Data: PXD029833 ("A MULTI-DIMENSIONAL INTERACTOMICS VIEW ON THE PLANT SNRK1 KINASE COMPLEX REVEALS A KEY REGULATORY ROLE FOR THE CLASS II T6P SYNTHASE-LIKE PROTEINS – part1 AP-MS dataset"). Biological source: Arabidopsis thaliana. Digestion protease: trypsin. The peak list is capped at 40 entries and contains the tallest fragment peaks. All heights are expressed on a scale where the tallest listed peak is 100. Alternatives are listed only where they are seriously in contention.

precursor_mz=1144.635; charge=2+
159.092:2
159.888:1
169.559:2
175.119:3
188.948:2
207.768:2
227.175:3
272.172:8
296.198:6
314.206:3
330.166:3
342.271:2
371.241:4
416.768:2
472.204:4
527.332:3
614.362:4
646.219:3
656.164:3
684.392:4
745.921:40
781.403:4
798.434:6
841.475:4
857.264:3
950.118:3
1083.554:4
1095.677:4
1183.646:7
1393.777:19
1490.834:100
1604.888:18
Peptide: LLSIEQNPPINEVVQSGVVPR (99%)
Mods: none; Calculated monoisotopic mass: 2287.2536 Da; Matched intensity: 85%; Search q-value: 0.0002; Measured neutral mass: 2287.255 Da; Order not fixed by the main ion series: I4-Q6, P9-I10, N11-Q15, G17-V18
Identified fragments:
175.119 y1
227.175 b2
272.172 y2
296.198 b3-H2O
314.206 b3
330.166 internal-SIE
371.241 y3
527.332 y5
614.362 y6
684.392 b6
745.921 y14 2+
781.403 b7-NH3
798.434 b7
1183.646 y11
1393.777 y13
1490.834 y14
1604.888 y15